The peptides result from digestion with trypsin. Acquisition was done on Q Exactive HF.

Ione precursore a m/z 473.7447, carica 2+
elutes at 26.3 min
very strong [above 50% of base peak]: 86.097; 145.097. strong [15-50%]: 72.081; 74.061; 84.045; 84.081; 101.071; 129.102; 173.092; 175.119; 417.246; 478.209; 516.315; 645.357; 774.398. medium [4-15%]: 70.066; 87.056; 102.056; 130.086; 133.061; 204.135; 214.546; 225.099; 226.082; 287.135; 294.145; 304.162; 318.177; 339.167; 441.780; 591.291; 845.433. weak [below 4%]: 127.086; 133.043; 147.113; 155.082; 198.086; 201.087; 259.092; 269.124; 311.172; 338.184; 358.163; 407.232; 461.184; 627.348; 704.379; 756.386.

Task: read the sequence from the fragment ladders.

For the precursor at m/z 473.7447 in charge state 2+, the neutral mass is 945.475 Da.

y series | from C-terminus | start H2O + H+ (19.018):
y1 175.119: +156.101 = R
y2 304.162: +129.043 = E
y3 417.246: +113.084 = L/I
y4 516.315: +99.069 = V
y5 645.357: +129.042 = E
y6 774.398: +129.041 = E
y7 845.433: +71.035 = A
Step from the final y ion to the whole peptide (MH+): 101.05 = T

This spectrum was matched to TAEEVIER, which has a computed mass of 945.477 Da. Note that the steps do not separate L from I.

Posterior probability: 99%
What each peak is: 72.08 immonium V | 74.06 a1 | 84.05 immonium E-H2O | 86.10 immonium L/I | 102.06 immonium E | 145.10 a2 | 155.08 b2-H2O | 173.09 b2 | 175.12 y1 | 201.09 AE internal | 259.09 EE internal | 287.14 y2-NH3 | 304.16 y2 | 358.16 EEV internal | 417.25 y3 | 516.32 y4 | 627.35 y5-H2O | 645.36 y5 | 756.39 y6-H2O | 774.40 y6 | 845.43 y7
Probable co-eluting peptide: QNLLC[Carbamidomethyl]NGK, 2+, precursor 473.74. Ions: 147.11 y1 | 204.14 y2 | 318.18 y3 | 478.21 y4 | 591.29 y5 | 704.38 y6